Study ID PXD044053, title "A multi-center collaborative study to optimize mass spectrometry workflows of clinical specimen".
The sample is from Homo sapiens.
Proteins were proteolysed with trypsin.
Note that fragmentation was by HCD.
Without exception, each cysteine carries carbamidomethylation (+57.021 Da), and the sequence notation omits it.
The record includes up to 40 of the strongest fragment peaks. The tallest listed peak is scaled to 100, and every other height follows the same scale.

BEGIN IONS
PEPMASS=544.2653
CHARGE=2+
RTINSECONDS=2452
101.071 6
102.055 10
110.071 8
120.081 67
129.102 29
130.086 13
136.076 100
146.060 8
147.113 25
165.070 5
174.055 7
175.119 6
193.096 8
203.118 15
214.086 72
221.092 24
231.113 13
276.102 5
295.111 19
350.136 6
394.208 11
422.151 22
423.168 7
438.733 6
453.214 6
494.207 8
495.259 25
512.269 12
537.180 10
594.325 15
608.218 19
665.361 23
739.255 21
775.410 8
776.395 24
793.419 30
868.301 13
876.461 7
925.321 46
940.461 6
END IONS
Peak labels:
m/z 101.07: immonium Q
m/z 120.08: immonium F
m/z 129.10: y1-H2O
m/z 130.09: y1-NH3
m/z 147.11: y1
m/z 231.11: b2-CH4SO
m/z 295.11: b2
m/z 394.21: y3
m/z 423.17: b3
m/z 494.21: b4
m/z 495.26: y4
m/z 512.27: prec-CH4SO^2
m/z 594.33: y5
m/z 665.36: y6
m/z 775.41: y7-H2O
m/z 776.40: y7-NH3
m/z 793.42: y7
m/z 876.46: y8-CH4SO
m/z 940.46: y8
Possible peptides: {"FM(ox)QAVTGW(kyn)K": "good"}
Mods: oxidation on M2 and oxidation to kynurenine on W8 | Elemental formula: C49H74N12O14S | Calculated mass: 1086.5168 Da | Mass error: -0.7 ppm | Share of listed intensity explained: 46% | Bonds covered: 7 of 8 | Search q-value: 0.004 | Precursor neutral mass: 1086.516 Da | Residues the ladder does not order: G7-W8